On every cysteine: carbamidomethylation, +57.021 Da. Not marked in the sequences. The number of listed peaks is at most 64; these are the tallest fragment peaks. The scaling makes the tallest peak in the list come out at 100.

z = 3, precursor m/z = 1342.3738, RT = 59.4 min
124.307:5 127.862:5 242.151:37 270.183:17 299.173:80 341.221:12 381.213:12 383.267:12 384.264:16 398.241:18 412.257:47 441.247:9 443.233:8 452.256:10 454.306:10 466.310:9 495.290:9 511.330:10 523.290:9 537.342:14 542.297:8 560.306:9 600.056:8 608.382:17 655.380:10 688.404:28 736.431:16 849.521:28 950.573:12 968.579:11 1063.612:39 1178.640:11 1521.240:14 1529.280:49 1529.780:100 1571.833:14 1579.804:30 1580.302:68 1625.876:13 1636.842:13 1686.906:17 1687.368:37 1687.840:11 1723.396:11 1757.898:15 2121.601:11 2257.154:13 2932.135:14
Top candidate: LQGLVAATITPMTENGEINFSVIGQYVDYLVKEQGVK [0.90]
Modifications: none
Theoretical neutral mass: 4024.0867 Da
Share of listed intensity explained: 70%
Protein match: N-acetylneuraminate lyase (NPL, Q9BXD5)
Precursor neutral mass: 4024.100 Da
Peak assignments:
- y5, 560.306
- y6, 688.404
- y9, 1063.612
- y10, 1178.640
- y14, 1625.876
- y27²⁺, 1529.280
- y28²⁺, 1579.804
- y32²⁺, 1757.898
- b2, 242.151
- b3, 299.173
- b4, 412.257
- b5, 511.330
- b10, 968.579
- y5-H2O, 542.297
- b8-H2O, 736.431
- b9-H2O, 849.521
- b10-H2O, 950.573
- a4, 384.264
- internal-GLV, 270.183
- internal-GLVA, 341.221
- internal-QGLV, 398.241
- internal-ITPM, 443.233
- y27²⁺ M+1, 1529.780
- y28²⁺ M+1, 1580.302

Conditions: The sample material stems from Homo sapiens. Digestion enzyme: trypsin. Fragmented by HCD.